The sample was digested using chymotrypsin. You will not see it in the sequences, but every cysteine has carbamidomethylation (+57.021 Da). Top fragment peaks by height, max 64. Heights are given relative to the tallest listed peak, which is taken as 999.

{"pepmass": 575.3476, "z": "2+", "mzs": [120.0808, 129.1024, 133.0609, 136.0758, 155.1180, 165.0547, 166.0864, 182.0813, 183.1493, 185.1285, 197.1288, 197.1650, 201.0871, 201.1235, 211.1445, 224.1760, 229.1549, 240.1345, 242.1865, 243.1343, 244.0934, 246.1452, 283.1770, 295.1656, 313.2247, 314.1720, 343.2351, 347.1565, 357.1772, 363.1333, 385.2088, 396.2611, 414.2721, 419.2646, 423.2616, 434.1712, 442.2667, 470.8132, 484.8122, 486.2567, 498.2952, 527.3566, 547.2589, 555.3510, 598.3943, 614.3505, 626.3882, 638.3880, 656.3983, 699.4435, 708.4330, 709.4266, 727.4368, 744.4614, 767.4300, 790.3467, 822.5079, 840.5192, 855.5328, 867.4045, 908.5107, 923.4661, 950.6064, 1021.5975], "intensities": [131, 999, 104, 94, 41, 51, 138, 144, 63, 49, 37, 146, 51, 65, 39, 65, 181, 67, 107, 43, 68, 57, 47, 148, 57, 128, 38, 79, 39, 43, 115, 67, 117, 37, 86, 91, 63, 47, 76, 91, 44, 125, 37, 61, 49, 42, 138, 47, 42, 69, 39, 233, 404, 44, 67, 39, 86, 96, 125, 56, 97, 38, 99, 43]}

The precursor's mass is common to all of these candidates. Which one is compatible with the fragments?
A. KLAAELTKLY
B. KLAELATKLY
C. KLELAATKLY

KLAELATKLY, option B. The b and y ion matches total 11 for A, 14 for B and 11 for C.

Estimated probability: 99%
Fragment assignments: 182.0813 -> y1; 295.1656 -> y2; 423.2616 -> y3; 708.4330 -> y6; 908.5107 -> y8; 1021.5975 -> y9; 242.1865 -> b2; 313.2247 -> b3; 442.2667 -> b4; 555.3510 -> b5; 626.3882 -> b6; 727.4368 -> b7; 855.5328 -> b8; 484.8122 -> b9^2; 224.1760 -> b2-H2O; 709.4266 -> b7-H2O; 419.2646 -> b8-H2O^2; 950.6064 -> b9-H2O; 414.2721 -> a4; 527.3566 -> a5; 598.3943 -> a6; 699.4435 -> a7; 314.1720 -> internal LAE; 343.2351 -> internal TKL; 385.2088 -> internal AELA; 136.0758 -> Y immonium